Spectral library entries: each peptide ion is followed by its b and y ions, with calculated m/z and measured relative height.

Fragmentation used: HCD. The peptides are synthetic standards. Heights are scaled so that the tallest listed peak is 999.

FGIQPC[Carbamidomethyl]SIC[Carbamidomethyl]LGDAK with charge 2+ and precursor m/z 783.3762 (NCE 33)
147.113 176 y1+
205.097 153 b2+
218.150 126 y2+
318.181 166 b3+
390.198 61 y4+
446.240 64 b4+
503.282 84 y5+
560.760 82 y10++
663.313 223 y6+
703.323 36 b6+
776.397 74 y7+
863.429 114 y8+
1023.460 94 y9+
1120.513 999 y10+

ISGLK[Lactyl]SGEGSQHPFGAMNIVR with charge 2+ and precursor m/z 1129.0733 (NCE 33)
175.119 186 y1+
258.145 158 b3+
371.229 106 b4+
760.413 101 y7+
1004.535 999 y9+
1141.594 241 y10+
1253.612 87 b12+
1269.652 66 y11+
1413.706 91 y13+
1686.802 223 y16+

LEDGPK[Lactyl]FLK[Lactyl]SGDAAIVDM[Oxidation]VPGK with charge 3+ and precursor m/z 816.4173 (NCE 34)
147.113 182 y1+
204.134 158 y2+
243.134 384 b2+
301.187 999 y3+
358.161 186 b3+
400.255 58 y4+
566.289 61 y11++
662.318 271 y6+
712.351 117 b6+
716.354 52 b12++
761.386 363 y7+
859.420 155 b7+
874.470 255 y8+
945.507 160 y9+
972.504 169 b8+
1016.544 84 y10+
1131.571 67 y11+
1172.620 91 b9+
1275.625 61 y13+
1431.700 63 b12+

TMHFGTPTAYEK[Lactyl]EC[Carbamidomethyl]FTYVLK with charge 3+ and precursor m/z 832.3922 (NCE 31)
147.113 999 y1+
233.095 10 b2+
260.197 811 y2+
338.150 66 b6++
359.265 403 y3+
370.154 309 b3+
386.676 85 b7++
472.718 96 b9++
517.223 140 b4+
522.329 523 y4+
554.250 48 b10++
574.244 268 b5+
618.771 19 b11++
623.376 389 y5+
675.292 538 b6+
694.842 100 y10++
718.829 48 b12++
770.445 397 y6+
783.351 97 b13++
862.416 26 y13++
873.392 118 b8+
944.429 448 b9+
989.977 45 y16++
1059.518 41 y8+
1107.493 161 b10+
1118.490 107 b18++
1132.041 131 y18++
1175.032 83 b19++
1236.535 271 b11+
1436.651 59 b12+
1622.777 16 y12+

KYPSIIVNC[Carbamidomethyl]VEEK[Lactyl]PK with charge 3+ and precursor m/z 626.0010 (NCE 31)
147.113 746 y1+
195.113 76 b3++
244.166 781 y2+
292.166 211 b2+
351.713 75 b6++
389.218 22 b3+
444.282 243 y3+
476.250 38 b4+
573.324 533 y4+
587.792 49 y9++
589.334 625 b5+
702.367 999 y5+
702.419 680 b6+
716.861 165 b12++
792.919 137 y13++
801.435 835 y6+
816.919 48 b13++
915.530 10 b8+
961.466 47 y7+
1075.560 123 b9+

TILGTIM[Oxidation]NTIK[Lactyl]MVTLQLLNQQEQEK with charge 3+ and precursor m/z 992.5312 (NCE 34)
147.113 999 y1+
215.139 386 b2+
276.155 471 y2+
404.214 396 y3+
533.257 257 y4+
961.502 411 b9+
1016.501 346 y8+
1701.884 276 y14+

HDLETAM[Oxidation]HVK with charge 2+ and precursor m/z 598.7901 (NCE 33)
147.113 999 y1+
246.181 133 y2+
253.093 25 b2+
366.177 100 b3+
495.220 95 b4+
596.267 36 b5+
667.305 144 b6+

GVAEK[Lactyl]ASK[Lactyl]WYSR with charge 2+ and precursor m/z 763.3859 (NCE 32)
157.097 603 b2+
175.119 581 y1+
228.134 284 b3+
262.151 283 y2+
357.177 251 b4+
425.214 353 y3+
485.243 32 y7++
551.282 5 b9++
557.293 128 b5+
585.301 83 y8++
611.294 339 y4+
628.330 44 b6+
685.341 22 y10++
811.410 278 y5+
898.442 804 y6+
969.479 999 y7+
1169.595 484 y8+
1298.638 192 y9+
1351.653 48 b11+
1369.675 88 y10+

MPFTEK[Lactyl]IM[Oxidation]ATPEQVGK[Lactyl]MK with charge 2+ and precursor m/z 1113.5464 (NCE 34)
147.113 276 y1+
376.169 355 b3+
477.217 197 b4+
535.291 554 y4+
606.259 256 b5+
806.375 225 b6+
988.513 999 y8+
1089.561 347 y9+
1160.598 347 y10+
1307.633 194 y11+

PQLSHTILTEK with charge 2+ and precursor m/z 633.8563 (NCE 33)
147.113 348 y1+
226.119 999 b2+
276.155 156 y2+
332.674 80 b6++
339.203 192 b3+
377.203 305 y3+
389.216 54 b7++
426.235 60 b4+
445.758 50 b8++
490.287 164 y4+
521.301 51 y9++
563.294 70 b5+
585.330 75 y10++
603.371 101 y5+
664.341 93 b6+
704.419 181 y6+
777.425 112 b7+
841.478 218 y7+
890.509 128 b8+
928.510 479 y8+
991.557 131 b9+
1041.594 529 y9+
1120.600 55 b10+
1169.652 101 y10+

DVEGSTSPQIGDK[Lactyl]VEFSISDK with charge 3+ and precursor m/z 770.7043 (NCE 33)
147.113 196 y1+
215.103 614 b2+
262.140 151 y2+
344.145 129 b3+
349.172 697 y3+
401.167 119 b4+
462.256 219 y4+
488.199 58 b5+
549.288 596 y5+
589.246 40 b6+
676.278 82 b7+
696.356 594 y6+
705.362 54 y12++
817.917 297 y14++
825.399 999 y7+
861.433 55 y15++
901.390 92 b9+
924.467 637 y8+
1014.474 64 b10+
1124.583 167 y9+
1239.610 152 y10+
1296.632 759 y11+
1409.716 275 y12+
1537.774 37 y13+
1634.827 109 y14+